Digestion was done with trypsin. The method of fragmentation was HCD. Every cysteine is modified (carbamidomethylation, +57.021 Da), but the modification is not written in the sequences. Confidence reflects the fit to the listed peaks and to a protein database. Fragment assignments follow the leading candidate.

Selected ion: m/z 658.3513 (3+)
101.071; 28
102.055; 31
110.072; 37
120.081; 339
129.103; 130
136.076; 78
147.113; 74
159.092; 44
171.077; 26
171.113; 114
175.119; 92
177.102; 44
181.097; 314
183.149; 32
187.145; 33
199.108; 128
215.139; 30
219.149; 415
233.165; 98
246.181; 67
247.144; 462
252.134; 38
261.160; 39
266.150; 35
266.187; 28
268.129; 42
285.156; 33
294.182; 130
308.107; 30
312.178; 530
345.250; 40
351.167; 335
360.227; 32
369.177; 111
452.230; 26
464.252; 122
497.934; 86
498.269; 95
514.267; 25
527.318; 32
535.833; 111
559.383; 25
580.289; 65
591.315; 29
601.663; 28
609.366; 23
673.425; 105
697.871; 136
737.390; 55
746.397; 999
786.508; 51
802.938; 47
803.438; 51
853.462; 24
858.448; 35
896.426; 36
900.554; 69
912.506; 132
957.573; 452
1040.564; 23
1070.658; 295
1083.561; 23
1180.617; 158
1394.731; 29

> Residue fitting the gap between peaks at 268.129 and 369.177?
Subtraction gives 101.048, which matches the residue mass of threonine (T) (101.048).

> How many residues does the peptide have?
Peptide length = 17 residues.

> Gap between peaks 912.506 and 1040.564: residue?
That is a gap of 128.058, so it matches glutamine (Q) (residue mass 128.059).

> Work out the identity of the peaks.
{"y1 +R": 175.119, "y2 +H": 312.178, "y7": 912.506, "y8 +Q": 1040.564, "y11 +PAW": 1394.731, "y11++": 697.871, "y12++ +P": 746.397, "y13++ +L": 802.938, "y14++ +T": 853.462, "y15+++ +P": 601.663, "b2 +(ac)-GA": 171.077, "b3 +P": 268.129, "b4 +T": 369.177, "y12-H2O++": 737.390, "b4-H2O": 351.167, "b5-H2O": 464.252, "internal PT-CO": 171.113, "internal PT-H2O": 181.097, "internal TL-CO": 187.145, "internal PT": 199.108, "internal TL": 215.139, "internal FL-CO": 233.165, "internal FL": 261.160, "internal PPA": 266.150, "internal PPAW": 452.230, "internal PPAWQ": 580.289, "Imm-Q": 101.071, "Imm-H": 110.072, "Imm-F": 120.081, "Imm-W": 159.092, "y13++ isotope": 803.438}

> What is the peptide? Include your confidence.
- (ac)-GAPTLPPAWQPFLKDHR (prob. 99%)